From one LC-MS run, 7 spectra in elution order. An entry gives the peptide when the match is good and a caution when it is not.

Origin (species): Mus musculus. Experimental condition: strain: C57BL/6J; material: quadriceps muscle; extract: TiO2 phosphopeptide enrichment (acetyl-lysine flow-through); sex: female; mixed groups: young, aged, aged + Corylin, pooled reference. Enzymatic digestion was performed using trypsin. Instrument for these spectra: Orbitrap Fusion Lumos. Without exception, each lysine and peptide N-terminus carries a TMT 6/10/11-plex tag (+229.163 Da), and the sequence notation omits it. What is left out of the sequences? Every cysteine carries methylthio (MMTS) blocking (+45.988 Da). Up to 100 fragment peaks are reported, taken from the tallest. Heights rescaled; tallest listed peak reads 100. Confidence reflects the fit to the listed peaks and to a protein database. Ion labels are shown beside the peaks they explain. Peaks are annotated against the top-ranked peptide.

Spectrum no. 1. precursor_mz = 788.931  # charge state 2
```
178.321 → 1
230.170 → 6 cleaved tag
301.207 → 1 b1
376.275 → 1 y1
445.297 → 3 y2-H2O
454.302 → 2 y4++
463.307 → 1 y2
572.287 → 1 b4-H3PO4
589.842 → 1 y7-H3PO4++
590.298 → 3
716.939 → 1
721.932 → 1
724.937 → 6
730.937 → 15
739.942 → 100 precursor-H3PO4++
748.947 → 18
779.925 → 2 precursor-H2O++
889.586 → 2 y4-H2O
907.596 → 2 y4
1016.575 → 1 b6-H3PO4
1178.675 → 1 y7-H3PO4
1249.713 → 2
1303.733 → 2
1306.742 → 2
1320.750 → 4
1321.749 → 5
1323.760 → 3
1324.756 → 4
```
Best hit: ASS[+79.9663]DKSSK
Estimated confidence: 45%
Other contenders: AS[+79.9663]SDKSSK 30%; ASSDKS[+79.9663]SK 25%
Too few site-determining ions to place the modification firmly.

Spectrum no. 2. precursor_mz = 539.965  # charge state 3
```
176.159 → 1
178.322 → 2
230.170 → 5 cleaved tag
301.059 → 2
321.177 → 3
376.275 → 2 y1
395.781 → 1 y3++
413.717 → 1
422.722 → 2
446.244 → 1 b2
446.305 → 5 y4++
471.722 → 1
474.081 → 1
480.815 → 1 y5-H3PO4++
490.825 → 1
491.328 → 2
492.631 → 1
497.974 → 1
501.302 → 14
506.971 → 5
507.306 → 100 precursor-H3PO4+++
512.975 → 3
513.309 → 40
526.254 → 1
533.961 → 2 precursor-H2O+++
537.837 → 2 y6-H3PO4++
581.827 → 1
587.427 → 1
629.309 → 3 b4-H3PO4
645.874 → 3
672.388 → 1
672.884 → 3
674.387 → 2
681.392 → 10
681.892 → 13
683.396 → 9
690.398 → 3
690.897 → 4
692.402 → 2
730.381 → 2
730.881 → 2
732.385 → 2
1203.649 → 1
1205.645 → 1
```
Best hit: SENS[+79.9663]TGKK
Estimated confidence: 95%

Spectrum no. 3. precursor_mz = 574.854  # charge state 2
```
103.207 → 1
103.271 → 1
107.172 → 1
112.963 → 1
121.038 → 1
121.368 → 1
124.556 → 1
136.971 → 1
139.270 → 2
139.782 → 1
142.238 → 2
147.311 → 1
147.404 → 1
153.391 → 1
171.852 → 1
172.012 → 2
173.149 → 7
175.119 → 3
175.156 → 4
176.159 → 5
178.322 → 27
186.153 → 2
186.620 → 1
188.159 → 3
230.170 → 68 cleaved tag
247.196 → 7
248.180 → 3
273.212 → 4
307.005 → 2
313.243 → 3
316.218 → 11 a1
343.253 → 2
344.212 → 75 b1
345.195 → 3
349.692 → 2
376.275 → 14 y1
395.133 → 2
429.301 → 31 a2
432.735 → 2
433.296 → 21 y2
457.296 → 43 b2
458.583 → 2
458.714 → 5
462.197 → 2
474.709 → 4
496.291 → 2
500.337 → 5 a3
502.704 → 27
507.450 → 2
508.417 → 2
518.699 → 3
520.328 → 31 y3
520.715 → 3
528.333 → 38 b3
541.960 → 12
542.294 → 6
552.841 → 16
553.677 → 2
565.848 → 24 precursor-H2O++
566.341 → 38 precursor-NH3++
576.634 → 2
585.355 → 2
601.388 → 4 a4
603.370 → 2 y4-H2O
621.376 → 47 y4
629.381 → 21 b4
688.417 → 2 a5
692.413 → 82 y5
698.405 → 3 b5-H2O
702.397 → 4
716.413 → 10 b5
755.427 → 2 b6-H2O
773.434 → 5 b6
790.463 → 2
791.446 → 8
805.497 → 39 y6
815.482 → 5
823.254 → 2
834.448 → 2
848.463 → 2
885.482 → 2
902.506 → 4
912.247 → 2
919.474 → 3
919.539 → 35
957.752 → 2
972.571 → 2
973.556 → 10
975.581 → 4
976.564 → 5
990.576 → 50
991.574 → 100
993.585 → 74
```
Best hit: NIATSGK
Estimated confidence: 99%

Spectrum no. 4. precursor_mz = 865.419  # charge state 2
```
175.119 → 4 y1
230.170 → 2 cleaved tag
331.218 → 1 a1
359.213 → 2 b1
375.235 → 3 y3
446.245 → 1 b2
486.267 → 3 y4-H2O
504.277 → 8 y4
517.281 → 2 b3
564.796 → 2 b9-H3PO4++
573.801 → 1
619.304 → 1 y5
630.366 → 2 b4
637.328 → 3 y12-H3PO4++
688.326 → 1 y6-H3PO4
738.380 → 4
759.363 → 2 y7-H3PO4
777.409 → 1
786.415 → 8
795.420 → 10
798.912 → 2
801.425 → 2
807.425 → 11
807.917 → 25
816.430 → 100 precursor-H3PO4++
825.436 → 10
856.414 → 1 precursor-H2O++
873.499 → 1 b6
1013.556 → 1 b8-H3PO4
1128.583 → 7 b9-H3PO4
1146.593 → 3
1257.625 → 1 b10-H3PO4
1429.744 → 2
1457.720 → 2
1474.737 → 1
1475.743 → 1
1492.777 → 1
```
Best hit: ESALSRAS[+79.9663]DESLR
Estimated confidence: 99%

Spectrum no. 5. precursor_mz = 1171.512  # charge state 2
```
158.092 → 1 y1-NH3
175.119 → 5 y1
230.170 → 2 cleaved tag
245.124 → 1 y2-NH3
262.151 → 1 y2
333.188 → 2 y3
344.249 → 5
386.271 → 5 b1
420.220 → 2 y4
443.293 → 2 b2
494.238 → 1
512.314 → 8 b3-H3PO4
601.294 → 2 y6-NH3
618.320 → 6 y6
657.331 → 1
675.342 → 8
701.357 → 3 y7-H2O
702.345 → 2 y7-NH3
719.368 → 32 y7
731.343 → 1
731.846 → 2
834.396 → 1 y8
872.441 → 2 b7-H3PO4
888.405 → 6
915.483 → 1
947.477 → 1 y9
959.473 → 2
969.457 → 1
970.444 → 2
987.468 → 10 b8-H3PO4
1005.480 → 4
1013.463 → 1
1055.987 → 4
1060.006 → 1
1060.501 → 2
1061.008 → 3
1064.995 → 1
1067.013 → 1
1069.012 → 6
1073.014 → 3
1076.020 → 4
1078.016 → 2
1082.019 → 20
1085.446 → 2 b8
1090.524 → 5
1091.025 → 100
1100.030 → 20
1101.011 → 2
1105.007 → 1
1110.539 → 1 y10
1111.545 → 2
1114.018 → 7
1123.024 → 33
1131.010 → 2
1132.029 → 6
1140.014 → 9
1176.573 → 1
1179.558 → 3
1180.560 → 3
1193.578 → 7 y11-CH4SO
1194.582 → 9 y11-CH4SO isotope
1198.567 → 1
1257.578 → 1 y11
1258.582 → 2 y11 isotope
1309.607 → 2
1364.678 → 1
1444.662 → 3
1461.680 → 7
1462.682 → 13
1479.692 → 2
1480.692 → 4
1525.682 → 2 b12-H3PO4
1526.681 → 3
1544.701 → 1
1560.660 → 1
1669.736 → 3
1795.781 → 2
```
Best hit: RGS[+79.9663]GSSEDM[+15.9949]YLDTPTSASR
Estimated confidence: 70%
Other contenders: RGSGSS[+79.9663]EDM[+15.9949]YLDTPTSASR 15%; RGSGS[+79.9663]SEDM[+15.9949]YLDTPTSASR 15%
Too few site-determining ions to place the modification firmly.

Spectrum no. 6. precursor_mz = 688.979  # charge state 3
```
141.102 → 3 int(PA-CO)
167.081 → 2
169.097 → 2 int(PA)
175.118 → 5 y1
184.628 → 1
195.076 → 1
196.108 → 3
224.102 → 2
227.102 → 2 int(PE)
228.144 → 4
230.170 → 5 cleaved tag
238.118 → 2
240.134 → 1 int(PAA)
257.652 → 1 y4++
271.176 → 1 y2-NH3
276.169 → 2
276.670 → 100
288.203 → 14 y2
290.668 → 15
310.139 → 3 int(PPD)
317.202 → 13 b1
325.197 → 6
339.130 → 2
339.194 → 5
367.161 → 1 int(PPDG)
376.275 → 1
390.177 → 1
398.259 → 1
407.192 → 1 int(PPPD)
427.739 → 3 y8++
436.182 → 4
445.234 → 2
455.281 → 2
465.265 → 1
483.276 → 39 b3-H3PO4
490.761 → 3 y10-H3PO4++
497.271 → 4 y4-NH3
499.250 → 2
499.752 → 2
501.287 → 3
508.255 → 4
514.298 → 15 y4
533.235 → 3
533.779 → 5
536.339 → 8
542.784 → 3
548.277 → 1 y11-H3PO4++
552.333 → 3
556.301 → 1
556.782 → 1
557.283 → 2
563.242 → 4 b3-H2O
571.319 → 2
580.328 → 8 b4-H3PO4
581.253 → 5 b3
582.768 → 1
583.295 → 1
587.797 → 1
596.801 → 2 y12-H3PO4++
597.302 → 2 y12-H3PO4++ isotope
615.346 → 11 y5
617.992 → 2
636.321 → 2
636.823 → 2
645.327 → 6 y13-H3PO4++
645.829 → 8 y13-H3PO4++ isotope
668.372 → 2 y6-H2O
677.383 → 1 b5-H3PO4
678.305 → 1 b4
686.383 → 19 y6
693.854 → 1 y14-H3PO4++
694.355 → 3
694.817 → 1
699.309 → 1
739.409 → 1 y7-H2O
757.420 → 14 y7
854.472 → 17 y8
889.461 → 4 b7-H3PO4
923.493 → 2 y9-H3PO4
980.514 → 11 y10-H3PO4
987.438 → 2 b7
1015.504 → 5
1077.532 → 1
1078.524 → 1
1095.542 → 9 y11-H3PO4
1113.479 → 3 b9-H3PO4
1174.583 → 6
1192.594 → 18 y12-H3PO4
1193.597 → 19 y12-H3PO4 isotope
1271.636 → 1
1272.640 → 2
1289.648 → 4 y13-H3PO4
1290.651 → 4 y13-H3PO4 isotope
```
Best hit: SPS[+79.9663]PPPDGS[+79.9663]PAATPEIR
Estimated confidence: 95%

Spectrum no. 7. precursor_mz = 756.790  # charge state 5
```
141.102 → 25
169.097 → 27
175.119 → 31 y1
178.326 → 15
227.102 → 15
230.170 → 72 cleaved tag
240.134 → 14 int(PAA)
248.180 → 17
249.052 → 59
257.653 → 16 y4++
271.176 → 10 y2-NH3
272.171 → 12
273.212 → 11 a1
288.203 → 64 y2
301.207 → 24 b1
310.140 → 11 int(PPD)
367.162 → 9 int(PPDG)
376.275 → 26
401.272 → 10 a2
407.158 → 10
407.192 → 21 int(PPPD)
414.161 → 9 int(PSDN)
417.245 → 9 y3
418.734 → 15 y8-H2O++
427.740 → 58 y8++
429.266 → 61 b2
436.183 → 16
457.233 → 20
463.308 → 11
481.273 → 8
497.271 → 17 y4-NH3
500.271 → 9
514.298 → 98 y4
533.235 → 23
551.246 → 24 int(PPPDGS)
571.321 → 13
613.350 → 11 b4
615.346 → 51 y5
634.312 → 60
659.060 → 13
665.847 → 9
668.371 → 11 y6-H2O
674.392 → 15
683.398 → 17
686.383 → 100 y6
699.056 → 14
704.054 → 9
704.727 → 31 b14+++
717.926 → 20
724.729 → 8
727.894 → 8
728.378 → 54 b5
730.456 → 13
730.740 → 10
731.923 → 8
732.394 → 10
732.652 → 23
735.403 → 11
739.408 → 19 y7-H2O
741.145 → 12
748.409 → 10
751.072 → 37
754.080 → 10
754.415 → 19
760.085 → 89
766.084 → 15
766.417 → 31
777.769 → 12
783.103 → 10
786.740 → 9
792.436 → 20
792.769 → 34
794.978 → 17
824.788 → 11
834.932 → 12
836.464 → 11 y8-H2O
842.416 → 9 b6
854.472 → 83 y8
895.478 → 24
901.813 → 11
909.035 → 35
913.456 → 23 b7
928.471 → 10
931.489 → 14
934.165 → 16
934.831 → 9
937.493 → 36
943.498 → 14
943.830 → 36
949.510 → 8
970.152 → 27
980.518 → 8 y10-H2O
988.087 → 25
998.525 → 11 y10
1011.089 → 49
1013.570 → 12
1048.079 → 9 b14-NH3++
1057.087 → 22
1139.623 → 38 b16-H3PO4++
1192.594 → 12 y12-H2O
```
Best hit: AQPSDNAPEKGNKSPS[+79.9663]PPPDGSPAATPEIR
Estimated confidence: 45%
Other contenders: AQPSDNAPEKGNKS[+79.9663]PSPPPDGSPAATPEIR 35%; AQPSDNAPEKGNKSPSPPPDGS[+79.9663]PAATPEIR 20%
Too few site-determining ions to place the modification firmly.